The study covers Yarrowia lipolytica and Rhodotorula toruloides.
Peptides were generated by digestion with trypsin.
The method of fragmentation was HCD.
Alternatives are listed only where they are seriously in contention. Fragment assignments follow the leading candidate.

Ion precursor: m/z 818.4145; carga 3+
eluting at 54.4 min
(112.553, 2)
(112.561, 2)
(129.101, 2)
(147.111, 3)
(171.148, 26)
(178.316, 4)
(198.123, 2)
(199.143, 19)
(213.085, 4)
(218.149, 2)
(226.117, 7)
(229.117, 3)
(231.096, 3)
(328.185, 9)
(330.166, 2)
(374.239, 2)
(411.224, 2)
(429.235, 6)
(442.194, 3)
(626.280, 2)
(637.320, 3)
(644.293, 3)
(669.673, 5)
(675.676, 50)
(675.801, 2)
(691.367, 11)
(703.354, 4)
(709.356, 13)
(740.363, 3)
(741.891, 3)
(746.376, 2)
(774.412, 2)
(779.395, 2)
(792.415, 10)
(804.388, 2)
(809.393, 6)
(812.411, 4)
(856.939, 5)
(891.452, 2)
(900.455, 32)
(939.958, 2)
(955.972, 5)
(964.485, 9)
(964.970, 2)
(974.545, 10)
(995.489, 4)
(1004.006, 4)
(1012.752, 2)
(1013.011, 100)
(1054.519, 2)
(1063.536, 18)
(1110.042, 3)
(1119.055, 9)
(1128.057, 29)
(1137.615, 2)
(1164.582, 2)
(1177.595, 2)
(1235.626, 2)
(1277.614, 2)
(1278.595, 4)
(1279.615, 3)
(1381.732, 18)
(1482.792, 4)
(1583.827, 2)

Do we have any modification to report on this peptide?
No, none.

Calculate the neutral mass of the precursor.
2452.222 Da, the result of (m/z minus 1.00728) times 3.

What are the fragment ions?
- 147.111: y1 +K
- 218.149: y2 +A
- 374.239: y4 +GV
- 974.545: y9
- 1137.615: y10 +Y
- 1381.732: y12 +PF
- 691.367: y12 2+
- 1482.792: y13 +T
- 741.891: y13 2+
- 1583.827: y14 +T
- 792.415: y14 2+
- 856.939: y15 2+ +E
- 900.455: y16 2+ +S
- 964.485: y17 2+ +Q
- 1013.011: y18 2+ +P
- 1063.536: y19 2+ +T
- 709.356: y19 3+
- 1128.057: y20 2+ +E
- 1177.595: y21 2+ +V
- 199.143: b2 +VV
- 328.185: b3 +E
- 429.235: b4 +T
- 891.452: y16-H2O 2+
- 955.972: y17-NH3 2+
- 1004.006: y18-H2O 2+
- 1119.055: y20-H2O 2+
- 411.224: b4-H2O
- 637.320: b6-NH3
- 1054.519: b10-H2O
- 1110.042: b20-NH3 2+
- 171.148: a2
- 812.411: p-H2O 3+
- 198.123: PQ-CO internal
- 226.117: PQ internal
- 229.117: VE internal
- 330.166: VET internal
- 442.194: PQSE internal
- 644.293: PQSETT internal

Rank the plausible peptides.
VVETPQSETTPFYPRSPYGVAK, secure, 99%